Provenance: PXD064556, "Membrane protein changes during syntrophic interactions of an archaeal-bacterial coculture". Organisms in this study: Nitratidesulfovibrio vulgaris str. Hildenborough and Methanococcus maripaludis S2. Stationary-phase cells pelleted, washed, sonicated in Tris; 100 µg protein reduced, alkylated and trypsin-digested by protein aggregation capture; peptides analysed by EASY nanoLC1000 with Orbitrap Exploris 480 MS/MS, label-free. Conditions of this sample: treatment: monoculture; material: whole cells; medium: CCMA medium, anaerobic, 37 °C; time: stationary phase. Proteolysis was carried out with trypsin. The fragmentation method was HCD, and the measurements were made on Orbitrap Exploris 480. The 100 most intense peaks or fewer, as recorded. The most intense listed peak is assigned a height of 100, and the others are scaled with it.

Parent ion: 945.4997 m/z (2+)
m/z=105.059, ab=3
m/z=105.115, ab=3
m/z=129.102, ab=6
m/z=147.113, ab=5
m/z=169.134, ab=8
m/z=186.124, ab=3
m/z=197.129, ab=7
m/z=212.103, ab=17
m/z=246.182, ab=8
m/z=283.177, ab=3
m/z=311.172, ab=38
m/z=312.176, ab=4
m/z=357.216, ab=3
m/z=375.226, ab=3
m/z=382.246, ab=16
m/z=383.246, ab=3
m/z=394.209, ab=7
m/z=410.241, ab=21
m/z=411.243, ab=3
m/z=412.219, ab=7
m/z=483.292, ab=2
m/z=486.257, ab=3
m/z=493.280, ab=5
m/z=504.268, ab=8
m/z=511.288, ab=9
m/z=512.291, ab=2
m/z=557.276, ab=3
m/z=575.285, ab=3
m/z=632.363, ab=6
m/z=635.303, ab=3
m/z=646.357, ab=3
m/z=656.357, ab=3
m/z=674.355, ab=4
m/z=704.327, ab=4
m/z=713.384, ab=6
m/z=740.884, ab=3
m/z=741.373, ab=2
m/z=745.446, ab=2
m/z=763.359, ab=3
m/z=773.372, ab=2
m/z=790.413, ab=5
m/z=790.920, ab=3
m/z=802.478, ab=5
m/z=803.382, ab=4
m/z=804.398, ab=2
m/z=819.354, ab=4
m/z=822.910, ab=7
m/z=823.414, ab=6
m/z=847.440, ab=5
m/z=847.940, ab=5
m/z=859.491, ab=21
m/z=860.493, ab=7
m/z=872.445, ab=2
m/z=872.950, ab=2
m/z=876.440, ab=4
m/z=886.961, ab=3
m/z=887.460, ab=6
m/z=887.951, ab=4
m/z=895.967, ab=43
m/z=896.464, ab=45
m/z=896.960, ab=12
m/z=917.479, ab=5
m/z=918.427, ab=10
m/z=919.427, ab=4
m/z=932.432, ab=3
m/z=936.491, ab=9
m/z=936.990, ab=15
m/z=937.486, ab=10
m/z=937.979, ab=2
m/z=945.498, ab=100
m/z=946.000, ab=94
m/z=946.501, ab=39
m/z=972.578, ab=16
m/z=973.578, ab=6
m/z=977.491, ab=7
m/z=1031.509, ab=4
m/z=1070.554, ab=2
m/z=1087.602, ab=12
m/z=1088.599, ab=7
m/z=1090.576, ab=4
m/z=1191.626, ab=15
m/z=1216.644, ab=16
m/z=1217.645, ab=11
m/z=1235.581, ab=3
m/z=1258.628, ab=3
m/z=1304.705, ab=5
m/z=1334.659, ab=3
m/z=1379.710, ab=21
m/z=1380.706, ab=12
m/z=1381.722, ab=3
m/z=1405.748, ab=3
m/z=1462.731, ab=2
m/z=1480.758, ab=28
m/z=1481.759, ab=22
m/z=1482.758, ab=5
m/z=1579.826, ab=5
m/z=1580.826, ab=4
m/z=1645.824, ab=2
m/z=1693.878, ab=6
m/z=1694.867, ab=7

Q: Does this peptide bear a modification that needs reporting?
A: No, none.

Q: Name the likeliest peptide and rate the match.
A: VPNVTYEDIGGLKEEVK (very strong)

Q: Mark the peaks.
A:
147.113,y1
246.182,y2
375.226,y3
504.268,y4
632.363,y5
745.446,y6
802.478,y7
859.491,y8
972.578,y9
1087.602,y10
1216.644,y11
1379.710,y12
1480.758,y13
740.884,y13++
1579.826,y14
790.413,y14++
1693.878,y15
847.440,y15++
895.967,y16++
197.129,b2
311.172,b3
410.241,b4
511.288,b5
674.355,b6
918.427,b8
1031.509,b9
1258.628,b12
822.910,b15++
872.445,b16++
129.102,y1-H2O
357.216,y3-H2O
486.257,y4-H2O
1462.731,y13-H2O
886.961,y16-H2O++
887.460,y16-NH3++
493.280,b5-H2O
169.134,a2
283.177,a3
382.246,a4
483.292,a5
646.357,a6
936.491,precursor-H2O++
936.990,precursor-NH3++
945.498,precursor++
212.103,PN internal
412.219,PNVT internal
575.285,PNVTY internal
704.327,PNVTYE internal
312.176,b3 isotope
383.246,a4 isotope
411.243,b4 isotope
512.291,b5 isotope
790.920,y14++ isotope
823.414,b15++ isotope
847.940,y15++ isotope
860.493,y8 isotope
872.950,b16++ isotope
896.464,y16++ isotope
896.960,y16++ 2nd isotope
919.427,b8 isotope
937.486,precursor-NH3++ isotope
946.000,precursor++ isotope
946.501,precursor++ 2nd isotope
973.578,y9 isotope
1088.599,y10 isotope
1217.645,y11 isotope
1380.706,y12 isotope
1481.759,y13 isotope
1482.758,y13 2nd isotope
1580.826,y14 isotope

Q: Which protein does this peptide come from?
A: CDC48 cell division cycle protein family member (MMP0176, Q6M0U2, Methanococcus maripaludis), residues 171 to 187.

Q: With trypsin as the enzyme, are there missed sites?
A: Cleavage did not occur after K13; the total is 1.

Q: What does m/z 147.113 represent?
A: The ion y1 accounts for m/z 147.113: the last residue (K), charge 1+.

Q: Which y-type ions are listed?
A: y1, y2, y3, y4, y5, y6, y7, y8, y9, y10, y11, y12, y13, y14, y15 and y16.